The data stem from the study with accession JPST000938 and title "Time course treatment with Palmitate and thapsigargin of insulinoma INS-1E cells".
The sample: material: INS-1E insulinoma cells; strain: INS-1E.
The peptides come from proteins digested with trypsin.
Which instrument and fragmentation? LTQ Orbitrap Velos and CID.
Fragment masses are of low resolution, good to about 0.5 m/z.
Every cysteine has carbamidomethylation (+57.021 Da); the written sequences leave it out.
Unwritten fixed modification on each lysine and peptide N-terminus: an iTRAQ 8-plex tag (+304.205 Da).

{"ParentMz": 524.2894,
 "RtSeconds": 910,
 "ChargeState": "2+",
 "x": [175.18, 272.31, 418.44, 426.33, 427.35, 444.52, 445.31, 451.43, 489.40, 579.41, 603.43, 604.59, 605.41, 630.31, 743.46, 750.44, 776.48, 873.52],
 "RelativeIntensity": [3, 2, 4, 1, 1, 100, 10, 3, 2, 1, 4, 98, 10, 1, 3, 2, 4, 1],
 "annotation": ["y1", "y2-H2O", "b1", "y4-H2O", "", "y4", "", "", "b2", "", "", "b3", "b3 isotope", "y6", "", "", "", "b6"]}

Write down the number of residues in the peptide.
7 residues.

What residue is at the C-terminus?
The residue is arginine (R).

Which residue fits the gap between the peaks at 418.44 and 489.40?
Between the peaks lies a gap of 70.96, matching alanine (A), for which the residue mass is 71.04.

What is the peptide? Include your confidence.
#1 LADPGDR - 90%

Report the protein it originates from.
Phospholipid scramblase 3 (Plscr3, Q6QBQ4, Rattus norvegicus), residues 142 to 148.